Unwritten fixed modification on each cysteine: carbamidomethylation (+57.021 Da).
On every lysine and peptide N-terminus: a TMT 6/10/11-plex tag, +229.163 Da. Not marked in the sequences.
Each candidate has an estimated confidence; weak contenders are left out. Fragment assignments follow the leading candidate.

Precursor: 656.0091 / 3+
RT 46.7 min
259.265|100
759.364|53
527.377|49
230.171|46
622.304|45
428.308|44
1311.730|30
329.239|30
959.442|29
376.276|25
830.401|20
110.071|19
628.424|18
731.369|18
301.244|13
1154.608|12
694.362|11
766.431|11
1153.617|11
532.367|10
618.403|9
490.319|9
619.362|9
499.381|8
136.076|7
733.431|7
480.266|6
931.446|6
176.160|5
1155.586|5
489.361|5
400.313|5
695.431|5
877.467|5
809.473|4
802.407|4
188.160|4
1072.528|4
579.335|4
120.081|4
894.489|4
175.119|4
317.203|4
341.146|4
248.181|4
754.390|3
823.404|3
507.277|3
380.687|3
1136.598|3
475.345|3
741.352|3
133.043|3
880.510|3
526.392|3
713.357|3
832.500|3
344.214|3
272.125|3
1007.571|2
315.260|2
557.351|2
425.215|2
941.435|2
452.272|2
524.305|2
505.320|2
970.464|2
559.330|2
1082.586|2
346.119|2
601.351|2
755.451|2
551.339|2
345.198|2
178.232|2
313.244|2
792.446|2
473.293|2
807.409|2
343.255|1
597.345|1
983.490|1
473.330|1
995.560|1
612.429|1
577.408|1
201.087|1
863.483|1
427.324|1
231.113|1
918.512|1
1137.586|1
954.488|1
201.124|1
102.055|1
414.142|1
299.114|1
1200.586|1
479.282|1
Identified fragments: y1 at 376.276; y2 at 490.319; y3 at 619.362; y4 at 766.431; y5 at 894.489; y6 at 1007.571; b1 at 344.214; b2 at 507.277; b3 at 622.304; b4 at 759.364; b5 at 830.401; b6 at 959.442; b7 at 1072.528; b8 at 1200.586; y2-NH3 at 473.293; y3-H2O at 601.351; y5-NH3 at 877.467; b4-H2O at 741.352; b6-H2O at 941.435; a2 at 479.282; a4 at 731.369; a5 at 802.407; a6 at 931.446; immonium E at 102.055; immonium H at 110.071; immonium F at 120.081; immonium Y at 136.076; cleaved tag at 230.171
Proposed peptide: NYDHAELQFENK - firm
Modified residues: only the fixed ones
Elemental formula: C82[13C]8H134N20[15N]2O27
Calculated monoisotopic mass: 1964.9998 Da
Mass error: +2.9 ppm
Intensity explained: 40%
Protein: DNA replication and repair protein RecF (recF, P05651)
Protein's organism: Bacillus subtilis
Order not shown by the fragments: none
Likely interfering peptide: LSEPVYYGR, 2+, precursor 656.86. Ions: y1 at 175.119; b3 at 559.330; y6 at 754.390; b5 at 755.451; b6 at 918.512; y8 at 970.464

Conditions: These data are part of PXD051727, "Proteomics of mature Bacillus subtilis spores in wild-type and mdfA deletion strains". This sample is of Bacillus subtilis PY79 origin. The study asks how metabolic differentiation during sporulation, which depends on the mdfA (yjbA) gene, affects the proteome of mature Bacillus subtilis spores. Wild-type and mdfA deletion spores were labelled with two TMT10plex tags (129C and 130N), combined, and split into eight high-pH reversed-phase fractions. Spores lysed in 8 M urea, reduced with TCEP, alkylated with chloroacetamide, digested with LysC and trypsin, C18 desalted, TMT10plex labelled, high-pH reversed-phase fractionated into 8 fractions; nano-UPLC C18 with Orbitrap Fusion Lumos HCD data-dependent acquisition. Experimental condition: strain: PY79; material: mature spores; extract: high pH reversed-phase peptide fraction; fraction: 2. The peptides come from proteins digested with trypsin.